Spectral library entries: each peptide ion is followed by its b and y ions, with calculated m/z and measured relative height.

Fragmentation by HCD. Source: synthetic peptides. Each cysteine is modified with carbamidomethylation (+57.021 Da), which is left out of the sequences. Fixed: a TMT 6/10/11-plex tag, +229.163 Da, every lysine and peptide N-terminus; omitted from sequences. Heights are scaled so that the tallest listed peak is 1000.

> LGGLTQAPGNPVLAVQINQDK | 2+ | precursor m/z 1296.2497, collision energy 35
1) m/z 343.25 (I=144) <b1>
2) m/z 376.28 (I=556) <y1>
3) m/z 400.28 (I=56) <b2>
4) m/z 457.30 (I=111) <b3>
5) m/z 491.30 (I=100) <y2>
6) m/z 570.38 (I=222) <b4>
7) m/z 619.36 (I=133) <y3>
8) m/z 671.43 (I=244) <b5>
9) m/z 733.40 (I=322) <y4>
10) m/z 799.49 (I=678) <b6>
11) m/z 846.49 (I=200) <y5>
12) m/z 870.52 (I=1000) <b7>
13) m/z 967.58 (I=33) <b8>
14) m/z 974.55 (I=322) <y6>
15) m/z 1024.60 (I=67) <b9>
16) m/z 1073.62 (I=244) <y7>
17) m/z 1138.64 (I=478) <b10>
18) m/z 1144.65 (I=322) <y8>
19) m/z 1235.69 (I=33) <b11>
20) m/z 1257.74 (I=233) <y9>
21) m/z 1334.76 (I=133) <b12>
22) m/z 1356.80 (I=22) <y10>
23) m/z 1447.85 (I=122) <b13>
24) m/z 1453.86 (I=433) <y11>
25) m/z 1518.88 (I=111) <b14>
26) m/z 1567.90 (I=56) <y12>
27) m/z 1617.95 (I=100) <b15>
28) m/z 1624.92 (I=33) <y13>
29) m/z 1721.97 (I=456) <y14>
30) m/z 1746.01 (I=56) <b16>
31) m/z 1793.01 (I=111) <y15>
32) m/z 1859.10 (I=22) <b17>

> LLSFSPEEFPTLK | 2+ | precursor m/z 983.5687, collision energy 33
1) m/z 343.25 (I=750) <b1>
2) m/z 376.28 (I=590) <y1>
3) m/z 456.34 (I=510) <b2>
4) m/z 489.36 (I=230) <y2>
5) m/z 543.37 (I=500) <b3>
6) m/z 590.41 (I=50) <y3>
7) m/z 687.46 (I=1000) <y4>
8) m/z 690.44 (I=360) <b4>
9) m/z 777.47 (I=610) <b5>
10) m/z 834.53 (I=280) <y5>
11) m/z 963.57 (I=100) <y6>
12) m/z 1003.57 (I=110) <b7>
13) m/z 1092.61 (I=40) <y7>
14) m/z 1132.61 (I=260) <b8>
15) m/z 1189.67 (I=410) <y8>
16) m/z 1276.70 (I=150) <y9>
17) m/z 1279.68 (I=160) <b9>
18) m/z 1423.77 (I=50) <y10>
19) m/z 1477.78 (I=30) <b11>
20) m/z 1510.80 (I=80) <y11>
21) m/z 1623.88 (I=50) <y12>

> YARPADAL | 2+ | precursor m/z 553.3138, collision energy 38
1) m/z 132.10 (I=80) <y1>
2) m/z 203.14 (I=60) <y2>
3) m/z 359.22 (I=10) <b4^2>
4) m/z 393.23 (I=90) <b1>
5) m/z 394.73 (I=40) <b5^2>
6) m/z 452.25 (I=1000) <b6^2>
7) m/z 464.27 (I=90) <b2>
8) m/z 486.26 (I=70) <y5>
9) m/z 487.77 (I=50) <b7^2>
10) m/z 620.37 (I=20) <b3>
11) m/z 642.36 (I=10) <y6>
12) m/z 713.39 (I=40) <y7>
13) m/z 903.49 (I=10) <b6>

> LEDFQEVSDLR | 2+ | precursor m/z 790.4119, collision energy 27
1) m/z 175.12 (I=103) <y1>
2) m/z 288.20 (I=1000) <y2>
3) m/z 343.25 (I=77) <b1>
4) m/z 472.30 (I=77) <b2>
5) m/z 587.32 (I=205) <b3>
6) m/z 589.33 (I=51) <y5>
7) m/z 734.39 (I=26) <b4>
8) m/z 862.45 (I=26) <b5>
9) m/z 991.49 (I=51) <b6>
10) m/z 993.50 (I=103) <y8>
11) m/z 1090.56 (I=26) <b7>
12) m/z 1292.62 (I=179) <b9>

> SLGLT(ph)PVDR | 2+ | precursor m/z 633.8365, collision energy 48
1) m/z 175.12 (I=1000) <y1>
2) m/z 290.15 (I=110) <y2>
3) m/z 317.20 (I=520) <b1>
4) m/z 389.21 (I=30) <y3>
5) m/z 430.29 (I=220) <b2>
6) m/z 486.27 (I=390) <y4>
7) m/z 487.31 (I=620) <b3>
8) m/z 600.39 (I=200) <b4>

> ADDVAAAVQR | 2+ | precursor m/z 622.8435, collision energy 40
1) m/z 175.12 (I=776) <y1>
2) m/z 301.21 (I=862) <b1>
3) m/z 303.18 (I=103) <y2>
4) m/z 416.23 (I=241) <b2>
5) m/z 473.28 (I=155) <y4>
6) m/z 531.26 (I=828) <b3>
7) m/z 615.36 (I=190) <y6>
8) m/z 630.33 (I=586) <b4>
9) m/z 701.37 (I=914) <b5>
10) m/z 714.43 (I=638) <y7>
11) m/z 772.40 (I=1000) <b6>
12) m/z 829.45 (I=586) <y8>
13) m/z 843.44 (I=776) <b7>
14) m/z 942.51 (I=259) <b8>
15) m/z 944.48 (I=379) <y9>

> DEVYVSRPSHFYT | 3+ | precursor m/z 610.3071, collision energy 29
1) m/z 120.07 (I=20) <y1>
2) m/z 283.13 (I=160) <y2>
3) m/z 284.13 (I=20) <y4^2>
4) m/z 345.20 (I=30) <b1>
5) m/z 474.24 (I=40) <b2>
6) m/z 539.79 (I=60) <b7^2>
7) m/z 573.31 (I=70) <b3>
8) m/z 631.83 (I=140) <b9^2>
9) m/z 700.36 (I=1000) <b10^2>
10) m/z 736.37 (I=40) <b4>
11) m/z 773.90 (I=280) <b11^2>
12) m/z 855.43 (I=20) <b12^2>